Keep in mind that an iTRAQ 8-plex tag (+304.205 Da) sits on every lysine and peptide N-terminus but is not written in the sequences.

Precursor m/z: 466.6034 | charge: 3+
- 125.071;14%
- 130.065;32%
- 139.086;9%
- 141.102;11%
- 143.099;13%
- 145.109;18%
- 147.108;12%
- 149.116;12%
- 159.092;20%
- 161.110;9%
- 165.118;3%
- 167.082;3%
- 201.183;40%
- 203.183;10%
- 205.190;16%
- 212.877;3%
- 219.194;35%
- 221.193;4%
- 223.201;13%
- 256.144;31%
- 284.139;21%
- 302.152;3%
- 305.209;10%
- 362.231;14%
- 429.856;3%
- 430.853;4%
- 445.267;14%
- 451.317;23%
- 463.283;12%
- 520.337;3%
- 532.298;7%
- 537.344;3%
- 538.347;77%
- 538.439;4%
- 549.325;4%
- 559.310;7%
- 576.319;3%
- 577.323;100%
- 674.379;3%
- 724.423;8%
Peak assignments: b3 = 577.323, y2 = 538.347, internal PW-28 = 256.144, y1 = 451.317, internal PW = 284.139, imm. W = 159.092, b2-18 = 445.267, b1 = 362.231, b2 = 463.283, cleaved tag = 305.209, y3 = 724.423, b3-18 = 559.310, a3 = 549.325, b4 = 674.379, y2-18 = 520.337
First choice: GTNPWSK 99%
Formula: C49[13C]14H100N16[15N]2O17; Calculated monoisotopic mass: 1396.7924 Da; Error: -2.9 ppm; Bonds covered: 6 of 6; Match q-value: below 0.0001; Residues the ladder does not order: none

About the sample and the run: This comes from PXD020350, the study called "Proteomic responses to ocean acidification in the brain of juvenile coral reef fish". Sample origin: Acanthochromis polyacanthus. Experimental condition: material: whole brain; time: juvenile, 5 weeks old; extract: protein, tryptic peptides, SCX fractionated; mixed channels: control and elevated CO2 (short-term, long-term, inter-generational) for sensitive and tolerant parental phenotypes. Enzymatic digestion was performed using trypsin. Run on Q Exactive HF.